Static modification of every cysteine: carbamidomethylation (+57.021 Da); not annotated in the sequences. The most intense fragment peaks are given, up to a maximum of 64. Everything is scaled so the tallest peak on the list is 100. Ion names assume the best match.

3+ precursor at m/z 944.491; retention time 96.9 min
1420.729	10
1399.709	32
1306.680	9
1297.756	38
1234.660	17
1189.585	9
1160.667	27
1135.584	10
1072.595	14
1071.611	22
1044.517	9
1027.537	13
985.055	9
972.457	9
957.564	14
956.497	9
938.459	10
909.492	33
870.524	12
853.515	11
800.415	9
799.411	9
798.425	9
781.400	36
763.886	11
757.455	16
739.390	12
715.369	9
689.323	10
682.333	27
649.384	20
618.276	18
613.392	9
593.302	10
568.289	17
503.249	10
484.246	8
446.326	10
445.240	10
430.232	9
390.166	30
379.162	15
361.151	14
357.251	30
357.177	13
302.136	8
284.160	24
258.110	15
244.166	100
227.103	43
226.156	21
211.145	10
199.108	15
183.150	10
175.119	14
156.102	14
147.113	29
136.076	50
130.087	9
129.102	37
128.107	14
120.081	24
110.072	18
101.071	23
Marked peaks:
147.113	y1 +K
244.166	y2 +P
357.251	y3 +L
757.455	y7
870.524	y8 +L
957.564	y9 +S
1071.611	y10 +N
1234.660	y11 +Y
1420.729	y13 +DA
156.102	b1 +(ac)-I
284.160	b2 +Q
568.289	b4 +FH
682.333	b5 +N
781.400	b6 +V
909.492	b7 +K
1135.584	b9 +PE
763.886	b12++ +YLD
799.411	b13++ +A
129.102	y1-H2O
130.087	y1-NH3
226.156	y2-H2O
853.515	y8-NH3
972.457	b16-H2O++
128.107	a1
183.150	int. LP-CO
199.108	int. PE-CO
211.145	int. LP
227.103	int. PE
302.136	int. TEA
390.166	int. PEY
503.249	int. PEYL
618.276	int. PEYLD
101.071	Imm-Q
110.072	Imm-H
120.081	Imm-F
136.076	Imm-Y
Shortlist:
#1 (ac)-IQFHNVKPEYLDAYNSLTEAVLPK (prob. 0.99)
Modifications: acetylation on the N-terminus; Molecular formula: C131H199N31O39; Theoretical neutral mass: 2830.4541 Da; Explained intensity: 68%; Backbone bonds with an ion: 17 of 23; Protein: Protein NipSnap homolog 1 (NIPSNAP1, Q9BPW8); Location: 74-97; Measured neutral mass: 2830.451 Da; Order not fixed by the main ion series: F3-H4, P8-E9, Y10-L11, T18-V21

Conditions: The sample derives from Homo sapiens. Recorded for this sample: material: liver tissue; method: LC-MS/MS, Q Exactive HF. Proteins were proteolysed with trypsin. Ion dissociation was performed by HCD.